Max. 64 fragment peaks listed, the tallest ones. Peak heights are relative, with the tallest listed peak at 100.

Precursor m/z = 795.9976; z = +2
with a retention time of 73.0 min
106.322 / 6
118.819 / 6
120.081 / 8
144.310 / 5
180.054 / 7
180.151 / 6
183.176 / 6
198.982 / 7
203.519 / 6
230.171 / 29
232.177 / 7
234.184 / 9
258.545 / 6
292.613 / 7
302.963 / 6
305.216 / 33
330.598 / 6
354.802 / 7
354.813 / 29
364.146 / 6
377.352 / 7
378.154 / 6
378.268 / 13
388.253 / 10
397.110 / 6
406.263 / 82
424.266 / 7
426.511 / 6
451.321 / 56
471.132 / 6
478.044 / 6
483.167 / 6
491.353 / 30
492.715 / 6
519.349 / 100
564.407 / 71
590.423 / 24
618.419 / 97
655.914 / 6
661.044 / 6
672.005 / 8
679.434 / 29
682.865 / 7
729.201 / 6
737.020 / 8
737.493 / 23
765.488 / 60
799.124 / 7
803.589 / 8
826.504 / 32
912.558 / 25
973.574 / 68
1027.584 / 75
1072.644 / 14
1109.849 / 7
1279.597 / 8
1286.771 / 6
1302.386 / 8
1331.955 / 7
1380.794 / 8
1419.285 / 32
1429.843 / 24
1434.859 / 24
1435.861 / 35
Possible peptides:
  [+304.2071]-TLVFFDLK[+304.2071] - confident
Calculated mass: 1589.9678 Da
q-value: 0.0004
Organism: Mus musculus
Observed mass: 1589.981 Da
Assigned peaks: 120.081 (imm(F)), 305.216 (tag ion), 378.268 (a1), 406.263 (b1), 451.321 (y1), 491.353 (a2), 519.349 (b2), 564.407 (y2), 590.423 (a3), 618.419 (b3), 679.434 (y3), 737.493 (a4), 765.488 (b4), 826.504 (y4), 912.558 (b5), 973.574 (y5), 1027.584 (b6), 1072.644 (y6)

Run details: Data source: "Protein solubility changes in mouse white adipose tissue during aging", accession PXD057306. Species sampled: Mus musculus. Sample conditions: run type: fraction series; material: white adipose tissue; fraction: basic pH reverse phase fraction 12. The protein sample was treated with trypsin for digestion. Instrument and fragmentation method: Q Exactive HF, HCD.